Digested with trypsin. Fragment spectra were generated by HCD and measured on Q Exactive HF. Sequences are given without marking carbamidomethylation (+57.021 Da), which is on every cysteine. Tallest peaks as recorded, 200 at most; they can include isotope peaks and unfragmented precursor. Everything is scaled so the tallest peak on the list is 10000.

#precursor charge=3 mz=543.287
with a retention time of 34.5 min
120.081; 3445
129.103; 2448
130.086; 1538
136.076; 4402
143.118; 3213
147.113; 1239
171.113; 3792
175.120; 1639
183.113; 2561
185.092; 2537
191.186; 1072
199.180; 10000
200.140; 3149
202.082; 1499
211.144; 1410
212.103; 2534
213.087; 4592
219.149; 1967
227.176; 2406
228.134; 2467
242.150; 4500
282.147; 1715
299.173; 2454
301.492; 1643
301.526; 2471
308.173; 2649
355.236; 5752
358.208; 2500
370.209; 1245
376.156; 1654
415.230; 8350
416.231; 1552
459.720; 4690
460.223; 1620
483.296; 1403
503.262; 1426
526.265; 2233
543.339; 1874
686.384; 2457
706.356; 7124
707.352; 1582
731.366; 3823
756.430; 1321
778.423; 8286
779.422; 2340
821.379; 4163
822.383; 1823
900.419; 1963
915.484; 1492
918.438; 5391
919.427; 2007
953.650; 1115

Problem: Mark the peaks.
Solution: 147.113 y1, 358.208 y3, 415.230 y4, 706.356 y6, 821.379 y7, 918.438 y8, 459.720 y8^2, 227.176 b2, 355.236 b3, 129.103 y1-H2O, 130.086 y1-NH3, 526.265 y5-NH3, 900.419 y8-H2O, 199.180 a2, 143.118 int(VA-CO), 171.113 int(VA), 185.092 int(PD-CO), 200.140 int(QV-CO), 212.103 int(NP), 213.087 int(PD), 228.134 int(QV), 242.150 int(IQ), 299.173 int(QVA), 370.209 int(QVAA), 136.076 immonium Y, 416.231 y4 iso1, 460.223 y8^2 iso1, 822.383 y7 iso1

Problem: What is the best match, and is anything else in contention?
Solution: {"LIQVAANPDYQGPNK": "99%"}

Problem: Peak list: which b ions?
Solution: b2 and b3.

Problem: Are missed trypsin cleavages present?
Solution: There are none.